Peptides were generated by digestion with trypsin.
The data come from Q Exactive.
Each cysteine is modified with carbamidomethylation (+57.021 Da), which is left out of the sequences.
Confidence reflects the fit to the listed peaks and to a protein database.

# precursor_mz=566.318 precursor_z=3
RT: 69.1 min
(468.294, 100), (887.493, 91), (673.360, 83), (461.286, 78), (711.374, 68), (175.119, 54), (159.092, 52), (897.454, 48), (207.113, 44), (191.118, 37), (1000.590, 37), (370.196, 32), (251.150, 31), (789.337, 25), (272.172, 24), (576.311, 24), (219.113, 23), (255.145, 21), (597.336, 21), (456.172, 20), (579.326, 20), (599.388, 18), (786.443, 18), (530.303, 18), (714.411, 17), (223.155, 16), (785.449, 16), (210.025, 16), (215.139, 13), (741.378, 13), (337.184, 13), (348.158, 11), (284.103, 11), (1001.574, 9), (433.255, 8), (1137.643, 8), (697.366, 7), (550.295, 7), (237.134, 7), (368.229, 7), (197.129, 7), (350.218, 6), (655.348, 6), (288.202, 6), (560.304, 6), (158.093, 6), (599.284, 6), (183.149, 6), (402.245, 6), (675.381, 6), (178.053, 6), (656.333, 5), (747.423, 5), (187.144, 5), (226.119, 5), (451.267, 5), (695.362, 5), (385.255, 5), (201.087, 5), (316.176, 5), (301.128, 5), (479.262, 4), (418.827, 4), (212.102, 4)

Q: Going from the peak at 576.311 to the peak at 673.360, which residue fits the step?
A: The separation is 97.049, consistent with proline (P) at residue mass 97.053.

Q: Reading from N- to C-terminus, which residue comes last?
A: It is arginine (R).

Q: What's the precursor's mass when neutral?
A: The m/z less the proton mass (1.00728), all multiplied by 3, is 1695.932 Da.

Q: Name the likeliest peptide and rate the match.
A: FAEIVHLTLPDGTKR, high

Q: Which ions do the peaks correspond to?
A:
ion	m/z
y(8)+	887.493
y(6)+	673.360
y(4)+	461.286
y(1)+	175.119
a(2)+	191.118
y(9)+	1000.590
y(5)+	576.311
b(2)+	219.113
y(7)+	786.443
y(6)++	337.184
b(3)+	348.158
y(10)+	1137.643
b(6)+	697.366
int(IVH)	350.218
y(6)-H2O+	655.348
b(5)+	560.304
y(1)-NH3+	158.093
y(6)-NH3+	656.333
int(VHLT)	451.267
int(EIVH)	479.262

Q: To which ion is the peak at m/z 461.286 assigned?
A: It is y(4)+ at m/z 461.286: the last 4 residues (GTKR), charge 1+.

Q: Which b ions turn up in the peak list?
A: b2, b3, b5 and b6.

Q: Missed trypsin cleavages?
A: Yes; the enzyme missed 1, after K14.